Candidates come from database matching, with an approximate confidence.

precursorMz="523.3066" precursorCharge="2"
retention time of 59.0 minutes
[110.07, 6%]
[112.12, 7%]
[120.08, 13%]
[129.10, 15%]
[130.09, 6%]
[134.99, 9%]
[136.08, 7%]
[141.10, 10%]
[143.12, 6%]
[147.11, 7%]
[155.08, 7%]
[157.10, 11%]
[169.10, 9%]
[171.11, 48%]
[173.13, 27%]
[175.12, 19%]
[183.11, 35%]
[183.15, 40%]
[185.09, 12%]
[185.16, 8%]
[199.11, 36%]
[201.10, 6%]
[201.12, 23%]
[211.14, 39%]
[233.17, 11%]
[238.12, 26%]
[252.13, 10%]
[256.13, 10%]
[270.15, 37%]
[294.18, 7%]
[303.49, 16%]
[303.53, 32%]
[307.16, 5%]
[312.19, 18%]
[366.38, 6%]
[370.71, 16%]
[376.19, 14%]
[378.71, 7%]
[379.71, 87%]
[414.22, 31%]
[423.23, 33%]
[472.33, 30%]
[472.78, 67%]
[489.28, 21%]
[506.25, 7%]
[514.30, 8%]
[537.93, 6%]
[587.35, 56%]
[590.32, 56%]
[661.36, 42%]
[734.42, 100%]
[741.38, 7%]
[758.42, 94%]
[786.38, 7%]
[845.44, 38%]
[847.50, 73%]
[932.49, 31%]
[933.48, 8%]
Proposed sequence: TPLFDALLR - very strong
PTMs: none; Error: +1.8 ppm; Explained intensity: 46%; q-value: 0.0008; From protein: Aminotransferase class V-fold PLP-dependent enzyme (KB449_16020, A0ABT6TI26); Residues: 6-14; Precursor neutral mass: 1044.599 Da
What each peak is: [(120.08, "imm. F"), (171.11, "a2"), (175.12, "y1"), (183.15, "PL-CO internal"), (199.11, "b2"), (211.14, "PL internal"), (294.18, "y5++"), (312.19, "b3"), (472.33, "y4"), (472.78, "y8++"), (514.30, "prec-H2O++"), (587.35, "y5"), (734.42, "y6"), (758.42, "b7"), (847.50, "y7")]
Apparently also in the isolation window: LSSPATLNSR, 2+, precursor 523.28. Ions: b2 201.12, y3 376.19, y4 489.28, y5 590.32, y6 661.36, y9 932.49

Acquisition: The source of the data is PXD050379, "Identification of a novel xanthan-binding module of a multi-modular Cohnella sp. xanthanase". The sample originates from Cohnella sp. Recorded for this sample: strain: 56 VKM B-36720; genome: JAZDQE000000000; material: culture supernatant (secretome); extract: in-gel tryptic digest. The sample was digested using trypsin. MS instrument: Q Exactive HF | fragmentation: HCD.